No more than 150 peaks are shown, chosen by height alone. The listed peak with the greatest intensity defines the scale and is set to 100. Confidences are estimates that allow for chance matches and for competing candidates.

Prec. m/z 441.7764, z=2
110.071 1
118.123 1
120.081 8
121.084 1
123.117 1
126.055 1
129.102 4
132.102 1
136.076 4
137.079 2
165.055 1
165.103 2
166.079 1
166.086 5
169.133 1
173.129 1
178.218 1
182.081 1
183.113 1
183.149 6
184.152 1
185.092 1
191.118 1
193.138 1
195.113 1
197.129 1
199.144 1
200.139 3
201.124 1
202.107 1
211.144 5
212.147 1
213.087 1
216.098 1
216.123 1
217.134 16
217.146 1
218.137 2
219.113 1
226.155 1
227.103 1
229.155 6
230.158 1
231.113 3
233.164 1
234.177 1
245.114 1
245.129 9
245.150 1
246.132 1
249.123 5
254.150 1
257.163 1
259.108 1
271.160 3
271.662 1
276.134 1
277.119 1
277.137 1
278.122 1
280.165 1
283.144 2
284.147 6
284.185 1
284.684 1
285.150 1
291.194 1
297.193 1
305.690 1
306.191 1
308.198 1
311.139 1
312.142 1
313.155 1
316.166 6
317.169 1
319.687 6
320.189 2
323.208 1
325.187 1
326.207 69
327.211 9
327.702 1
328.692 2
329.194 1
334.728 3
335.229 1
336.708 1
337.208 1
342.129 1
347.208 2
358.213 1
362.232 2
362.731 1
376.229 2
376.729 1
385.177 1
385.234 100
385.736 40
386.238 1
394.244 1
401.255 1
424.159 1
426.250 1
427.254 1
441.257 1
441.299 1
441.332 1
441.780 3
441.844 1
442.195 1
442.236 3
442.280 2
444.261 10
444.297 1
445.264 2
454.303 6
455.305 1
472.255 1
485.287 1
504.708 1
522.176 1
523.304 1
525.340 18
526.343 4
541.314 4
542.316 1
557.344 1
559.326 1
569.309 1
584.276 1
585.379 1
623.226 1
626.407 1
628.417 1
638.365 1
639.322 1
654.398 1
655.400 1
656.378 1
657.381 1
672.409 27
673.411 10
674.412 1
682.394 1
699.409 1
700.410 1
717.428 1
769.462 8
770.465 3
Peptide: IPFAKPPL (firm, 99%)
Modifications: none
Molecular formula: C45H71N9O9
Bonds covered: 7 of 7
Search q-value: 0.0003
Peak annotations: 132.102 [y1]; 229.155 [y2]; 326.207 [y3]; 454.303 [y4]; 525.340 [y5]; 672.409 [y6]; 336.708 [y6 2+]; 769.462 [y7]; 385.234 [y7 2+]; 211.144 [b2]; 358.213 [b3]; 557.344 [b5]; 654.398 [b6]; 327.702 [b6 2+]; 376.229 [b7 2+]; 308.198 [y3-H2O]; 183.149 [a2]; 626.407 [a6]; 191.118 [internal-FA-CO]; 195.113 [internal-PP]; 200.139 [internal-AK]; 217.134 [internal-PF-CO]; 219.113 [internal-FA]; 226.155 [internal-KP]; 245.129 [internal-PF]; 297.193 [internal-AKP]; 316.166 [internal-PFA]; 323.208 [internal-KPP]; 347.208 [internal-FAK]; 394.244 [internal-AKPP]; 444.261 [internal-PFAK]; 541.314 [internal-PFAKP]; 638.365 [internal-PFAKPP]; 120.081 [imm(F)]; 121.084 [imm(F) M+1]; 184.152 [a2 M+1]; 212.147 [b2 M+1]; 218.137 [internal-PF-CO M+1]; 230.158 [y2 M+1]; 246.132 [internal-PF M+1]; 317.169 [internal-PFA M+1]; 327.211 [y3 M+1]; 337.208 [y6 2+ M+1]; 376.729 [b7 2+ M+1]; 385.736 [y7 2+ M+1]; 386.238 [y7 2+ M+2]; 445.264 [internal-PFAK M+1]; 455.305 [y4 M+1]; 526.343 [y5 M+1]; 542.316 [internal-PFAKP M+1]; 655.400 [b6 M+1]; 673.411 [y6 M+1]; 674.412 [y6 M+2]; 770.465 [y7 M+1]

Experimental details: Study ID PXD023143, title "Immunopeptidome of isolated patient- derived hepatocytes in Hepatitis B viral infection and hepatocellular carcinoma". The specimen is from Homo sapiens. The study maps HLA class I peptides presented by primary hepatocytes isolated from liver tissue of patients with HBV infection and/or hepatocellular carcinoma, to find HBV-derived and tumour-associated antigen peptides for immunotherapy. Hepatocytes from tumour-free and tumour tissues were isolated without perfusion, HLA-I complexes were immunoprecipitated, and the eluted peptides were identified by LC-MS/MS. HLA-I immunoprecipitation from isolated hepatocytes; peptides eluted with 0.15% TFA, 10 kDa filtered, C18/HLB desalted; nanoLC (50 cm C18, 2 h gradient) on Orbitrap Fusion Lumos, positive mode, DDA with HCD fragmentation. Sample conditions: extract: HLA-I bound peptides (immunoprecipitation). Enzyme: none (no digestion step). Precursors were fragmented using HCD; instrument: Orbitrap Fusion Lumos.